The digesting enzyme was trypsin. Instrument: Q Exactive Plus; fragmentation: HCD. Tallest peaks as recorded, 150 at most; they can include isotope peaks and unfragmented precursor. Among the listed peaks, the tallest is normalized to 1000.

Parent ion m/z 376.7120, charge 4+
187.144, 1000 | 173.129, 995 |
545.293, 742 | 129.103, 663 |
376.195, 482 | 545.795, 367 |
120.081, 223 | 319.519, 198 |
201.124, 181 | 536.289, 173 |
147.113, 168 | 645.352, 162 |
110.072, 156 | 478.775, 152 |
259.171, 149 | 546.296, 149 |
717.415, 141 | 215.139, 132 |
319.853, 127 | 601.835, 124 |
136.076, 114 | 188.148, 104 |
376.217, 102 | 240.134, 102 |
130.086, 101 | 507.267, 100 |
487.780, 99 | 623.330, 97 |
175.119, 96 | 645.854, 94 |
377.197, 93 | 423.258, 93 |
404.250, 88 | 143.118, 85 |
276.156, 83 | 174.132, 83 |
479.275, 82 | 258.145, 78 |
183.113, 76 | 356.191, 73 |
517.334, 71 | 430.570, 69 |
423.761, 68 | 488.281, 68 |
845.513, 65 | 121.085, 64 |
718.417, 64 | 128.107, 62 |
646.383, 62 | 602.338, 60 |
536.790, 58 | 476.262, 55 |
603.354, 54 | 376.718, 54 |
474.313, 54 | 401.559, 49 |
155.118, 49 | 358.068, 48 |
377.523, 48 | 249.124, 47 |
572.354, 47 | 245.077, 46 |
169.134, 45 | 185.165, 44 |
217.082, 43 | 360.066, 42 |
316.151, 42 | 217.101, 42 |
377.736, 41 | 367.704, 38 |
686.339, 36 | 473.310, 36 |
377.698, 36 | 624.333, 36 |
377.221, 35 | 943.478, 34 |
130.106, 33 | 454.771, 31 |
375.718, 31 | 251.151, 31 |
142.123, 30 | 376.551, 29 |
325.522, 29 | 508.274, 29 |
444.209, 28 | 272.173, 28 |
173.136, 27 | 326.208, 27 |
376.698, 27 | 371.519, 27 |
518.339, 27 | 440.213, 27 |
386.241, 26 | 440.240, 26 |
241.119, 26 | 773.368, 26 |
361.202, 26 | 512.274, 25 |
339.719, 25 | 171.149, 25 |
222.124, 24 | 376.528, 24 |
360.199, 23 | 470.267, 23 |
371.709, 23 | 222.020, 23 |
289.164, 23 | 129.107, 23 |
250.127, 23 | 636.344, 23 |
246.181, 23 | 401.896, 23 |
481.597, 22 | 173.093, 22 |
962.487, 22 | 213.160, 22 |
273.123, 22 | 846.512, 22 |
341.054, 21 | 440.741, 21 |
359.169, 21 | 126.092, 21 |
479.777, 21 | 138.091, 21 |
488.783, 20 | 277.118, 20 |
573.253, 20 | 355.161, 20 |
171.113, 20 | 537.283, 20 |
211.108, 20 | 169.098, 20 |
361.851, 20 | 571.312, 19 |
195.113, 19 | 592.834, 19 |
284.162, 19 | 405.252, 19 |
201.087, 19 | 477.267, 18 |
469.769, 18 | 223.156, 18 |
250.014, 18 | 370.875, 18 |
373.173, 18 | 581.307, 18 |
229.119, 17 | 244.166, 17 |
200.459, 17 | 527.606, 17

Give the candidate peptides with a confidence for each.
- TLSIDEKAEIKEK - 99%

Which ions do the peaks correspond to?
129.103 is y1-H2O, 130.086 is y1-NH3, 130.106 is y1-H2O M+1, 147.113 is y1, 173.093 is int AE-CO, 173.129 is int LS-CO, 174.132 is int LS-CO M+1, 183.113 is int LS-H2O, 187.144 is a2, 188.148 is a2 M+1, 201.087 is int AE, 201.124 is int LS, 215.139 is b2, 217.082 is int DE-CO, 229.119 is int ID, 245.077 is int DE, 258.145 is y2-H2O, 259.171 is y4++, 276.156 is y2, 284.162 is b3-H2O, 316.151 is int SID, 325.522 is y8+++, 355.161 is int DEK-H2O, 373.173 is int DEK, 386.241 is y3-H2O, 401.559 is y10+++, 401.896 is y10+++ M+1, 404.250 is y3, 405.252 is y3 M+1, 423.258 is y7++, 423.761 is y7++ M+1, 430.570 is y11+++, 444.209 is int DEKA, 478.775 is y8-H2O++, 479.275 is y8-H2O++ M+1, 479.777 is y8-H2O++ M+2, 487.780 is y8++, 488.281 is y8++ M+1, 488.783 is y8++ M+2, 512.274 is b5-H2O, 517.334 is y4, 518.339 is y4 M+1, 536.289 is y9-H2O++, 536.790 is y9-H2O++ M+1, 545.293 is y9++, 545.795 is y9++ M+1, 546.296 is y9++ M+2, 592.834 is y10-H2O++, 601.835 is y10++, 602.338 is y10++ M+1, 636.344 is y11-H2O++, 645.352 is y11++, 645.854 is y11++ M+1, 646.383 is y5, 717.415 is y6, 718.417 is y6 M+1, 845.513 is y7, 846.512 is y7 M+1

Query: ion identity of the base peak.
The peak at m/z 187.144 is assigned to a2, which represents the first 2 residues (TL), charge 1+, minus CO.

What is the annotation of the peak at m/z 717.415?
At m/z 717.415 the ion is y6, which denotes the last 6 residues (AEIKEK), charge 1+.